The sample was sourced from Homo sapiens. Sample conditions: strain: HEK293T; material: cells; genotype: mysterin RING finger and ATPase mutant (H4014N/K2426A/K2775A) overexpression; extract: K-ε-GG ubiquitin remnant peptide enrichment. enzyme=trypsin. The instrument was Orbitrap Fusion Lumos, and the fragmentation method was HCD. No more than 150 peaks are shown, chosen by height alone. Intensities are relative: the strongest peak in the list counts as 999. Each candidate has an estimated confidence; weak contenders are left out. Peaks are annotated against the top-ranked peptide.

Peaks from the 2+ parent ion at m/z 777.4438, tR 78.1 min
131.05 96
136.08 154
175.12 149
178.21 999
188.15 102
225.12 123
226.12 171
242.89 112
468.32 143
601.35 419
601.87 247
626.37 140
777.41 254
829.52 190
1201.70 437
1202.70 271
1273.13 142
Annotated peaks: 175.12 = y1; 225.12 = b2; 601.35 = y9^2; 829.52 = y6; 1201.70 = y9; 1202.70 = y9+i
Best candidate: (-17.03)-QLQPQFTLK(+114.04)VVR
Confidence: highly likely, 90%
Chemical formula: C71H116N20O19
Theoretical neutral mass: 1552.8726 Da
Matched intensity: 38%
Cleavages seen: 4 of 11
Source protein: Vang-like protein 2 (VANGL2, Q9ULK5)
Location: 241-252
Taxon: Homo sapiens
Residues whose order the peaks leave open: Q1-L2, P4-F6, T7-V11